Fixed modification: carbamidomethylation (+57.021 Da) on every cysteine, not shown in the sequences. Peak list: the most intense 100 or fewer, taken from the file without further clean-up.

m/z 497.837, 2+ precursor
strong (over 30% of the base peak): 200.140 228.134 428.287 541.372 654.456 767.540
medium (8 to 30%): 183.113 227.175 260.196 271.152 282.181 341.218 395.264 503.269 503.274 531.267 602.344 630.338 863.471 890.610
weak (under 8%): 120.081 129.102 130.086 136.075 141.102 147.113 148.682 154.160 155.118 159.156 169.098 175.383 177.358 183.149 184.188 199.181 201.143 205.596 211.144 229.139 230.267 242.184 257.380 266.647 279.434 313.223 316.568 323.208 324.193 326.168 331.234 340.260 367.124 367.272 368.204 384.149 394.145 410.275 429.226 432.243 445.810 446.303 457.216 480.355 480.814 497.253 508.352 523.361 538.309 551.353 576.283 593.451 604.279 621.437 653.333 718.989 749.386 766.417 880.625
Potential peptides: {"NLLILPALK": 0.99}
Mods: none | Chemical formula: C48H87N11O11 | Theoretical neutral mass: 993.6587 Da | Intensity explained: 70% | Bond coverage: 8 of 8 | Protein: Methanethiol oxidase (LOC113496966, A0A7E5VV14) | Species: Trichoplusia ni | Residues the ladder does not order: none
Peak labels: 200.140 a(2) | 428.287 y(4) | 767.540 y(7) | 654.456 y(6) | 541.372 y(5) | 228.134 b(2) | 341.218 b(3) | 282.181 internal-LPA | 227.175 internal-LL | 395.264 internal-ILPA | 260.196 y(2) | 199.181 internal-LL-CO | 169.098 internal-PA | 147.113 y(1) | 201.143 a(2) M+1 | 141.102 internal-PA-CO | 183.149 internal-LP-CO | 331.234 y(3) | 340.260 internal-LLI | 129.102 y(1)-H2O | 324.193 b(3)-NH3 | 880.625 y(8) | 211.144 internal-LP | 410.275 y(4)-H2O | 130.086 y(1)-NH3 | 323.208 b(3)-H2O | 229.139 b(2) M+1 | 242.184 y(2)-H2O | 313.223 a(3)

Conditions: The study's record names Spodoptera frugiperda and Trichoplusia ni. Conditions of this sample: strain: High Five; material: cells; extract: tryptic peptides, high pH reversed-phase prefractionated; method: MaxQuant Andromeda peak list, HCD FTMS. Proteins were proteolysed with trypsin. Fragment peaks have been charge-reduced to 1+ wherever their charge could be determined.